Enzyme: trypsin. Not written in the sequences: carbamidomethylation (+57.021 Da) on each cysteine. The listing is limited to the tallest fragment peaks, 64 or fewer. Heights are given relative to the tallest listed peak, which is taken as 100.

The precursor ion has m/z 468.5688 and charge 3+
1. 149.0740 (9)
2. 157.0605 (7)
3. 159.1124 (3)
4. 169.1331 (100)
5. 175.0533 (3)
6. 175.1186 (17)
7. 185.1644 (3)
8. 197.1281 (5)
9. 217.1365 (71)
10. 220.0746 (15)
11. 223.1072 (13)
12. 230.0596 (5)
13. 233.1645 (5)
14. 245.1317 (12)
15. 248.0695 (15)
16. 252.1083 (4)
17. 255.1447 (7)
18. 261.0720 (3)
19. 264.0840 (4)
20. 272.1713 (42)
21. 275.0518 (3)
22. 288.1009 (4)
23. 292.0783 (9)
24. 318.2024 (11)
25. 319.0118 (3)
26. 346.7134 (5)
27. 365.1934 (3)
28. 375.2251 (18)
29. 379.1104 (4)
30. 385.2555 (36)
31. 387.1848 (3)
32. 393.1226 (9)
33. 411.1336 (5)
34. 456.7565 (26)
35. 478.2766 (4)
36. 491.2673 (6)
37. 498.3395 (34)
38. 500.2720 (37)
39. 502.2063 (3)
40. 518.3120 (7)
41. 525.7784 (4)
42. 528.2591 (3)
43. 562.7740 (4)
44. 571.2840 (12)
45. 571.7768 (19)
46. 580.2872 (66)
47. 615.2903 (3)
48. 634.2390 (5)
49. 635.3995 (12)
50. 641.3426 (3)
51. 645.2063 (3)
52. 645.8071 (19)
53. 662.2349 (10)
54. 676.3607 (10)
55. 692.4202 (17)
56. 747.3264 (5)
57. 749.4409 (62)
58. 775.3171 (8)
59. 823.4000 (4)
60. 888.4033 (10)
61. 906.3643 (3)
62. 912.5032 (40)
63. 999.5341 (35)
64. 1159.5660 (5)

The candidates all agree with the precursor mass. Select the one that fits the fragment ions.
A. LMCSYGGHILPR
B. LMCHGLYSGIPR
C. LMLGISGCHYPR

A

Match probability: 0.99
Explained peaks: [(175.12, "y1"), (217.14, "a2"), (220.07, "internal CS-28"), (230.06, "internal CS-18"), (245.13, "b2"), (248.07, "internal CS"), (252.11, "internal GGH"), (255.14, "y2-17"), (264.08, "internal MC-28"), (272.17, "y2"), (292.08, "internal MC"), (318.20, "y5^2"), (346.71, "y6^2"), (365.19, "internal GGHI"), (375.23, "y7^2"), (379.11, "internal MCS"), (385.26, "y3"), (393.12, "internal CSY-18"), (411.13, "internal CSY"), (456.76, "y8^2"), (491.27, "y9-18^2"), (498.34, "y4"), (500.27, "y9^2"), (571.28, "y10-18^2"), (571.78, "y10-17^2"), (580.29, "y10^2"), (615.29, "b11^2"), (635.40, "y5"), (645.81, "y11^2"), (692.42, "y6"), (749.44, "y7"), (906.36, "b8"), (912.50, "y8"), (999.53, "y9"), (1159.57, "y10")]